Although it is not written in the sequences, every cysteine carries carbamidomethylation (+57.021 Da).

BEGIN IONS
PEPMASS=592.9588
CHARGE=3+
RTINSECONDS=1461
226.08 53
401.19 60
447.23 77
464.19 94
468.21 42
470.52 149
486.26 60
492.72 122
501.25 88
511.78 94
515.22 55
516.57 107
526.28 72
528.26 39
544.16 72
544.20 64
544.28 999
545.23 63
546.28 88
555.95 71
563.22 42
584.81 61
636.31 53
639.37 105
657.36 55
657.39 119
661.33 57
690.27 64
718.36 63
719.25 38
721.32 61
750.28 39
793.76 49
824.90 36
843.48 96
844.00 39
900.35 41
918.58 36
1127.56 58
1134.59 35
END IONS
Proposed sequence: VDQNWYEGKIPGTNR 90%
Monoisotopic mass: 1775.8591 Da
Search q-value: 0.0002
Observed mass: 1775.855 Da
Residues whose order the peaks leave open: V1-W5, E7-K9, G12-R15
Marked peaks: y4 = 447.23, internal NWY = 464.19, y9 2+ = 486.26, y5-H2O = 526.28, y5 = 544.28, y6-H2O = 639.37, y6 = 657.36, y10 = 1134.59

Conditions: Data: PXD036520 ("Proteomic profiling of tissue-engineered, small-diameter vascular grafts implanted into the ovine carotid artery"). Organism of origin: Ovis aries. Enzyme used for proteolysis: trypsin. The data come from timsTOF Pro.